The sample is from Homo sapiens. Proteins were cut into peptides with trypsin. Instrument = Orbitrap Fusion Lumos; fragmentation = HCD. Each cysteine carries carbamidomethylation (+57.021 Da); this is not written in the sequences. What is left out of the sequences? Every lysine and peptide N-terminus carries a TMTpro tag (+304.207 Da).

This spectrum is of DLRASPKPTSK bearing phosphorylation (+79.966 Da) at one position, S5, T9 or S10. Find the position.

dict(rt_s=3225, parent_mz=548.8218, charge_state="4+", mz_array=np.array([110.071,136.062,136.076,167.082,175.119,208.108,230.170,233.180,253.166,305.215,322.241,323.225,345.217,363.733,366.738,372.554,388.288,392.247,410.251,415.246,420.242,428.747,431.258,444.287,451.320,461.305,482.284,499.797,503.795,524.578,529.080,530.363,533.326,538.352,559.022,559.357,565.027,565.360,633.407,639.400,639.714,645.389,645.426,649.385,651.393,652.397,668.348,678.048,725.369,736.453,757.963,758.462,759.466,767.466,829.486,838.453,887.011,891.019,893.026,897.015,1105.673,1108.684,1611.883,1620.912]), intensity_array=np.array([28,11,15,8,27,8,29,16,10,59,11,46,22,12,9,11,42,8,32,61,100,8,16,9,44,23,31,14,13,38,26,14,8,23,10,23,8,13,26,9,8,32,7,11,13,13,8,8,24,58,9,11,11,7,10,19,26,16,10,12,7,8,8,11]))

It is S5, and not T9, that fits y6^2 at 633.407, y3 at 639.400 and y4 at 736.453. Take y2 at 538.352, y6^2 at 633.407 and y4 at 736.453: this evidence fits S5 and not S10. It sits on S5: DLRAS[Phospho]PKPTSK.

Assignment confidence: almost certain
Fragment annotation:
420.242,b1
415.246,b5-H3PO4^2
305.215,whole tag
736.453,y4
451.320,y1
887.011,y10^2
633.407,y6^2
538.352,y2
345.217,b3^2
829.486,b5-H3PO4
639.400,y3
392.247,a1
533.326,b2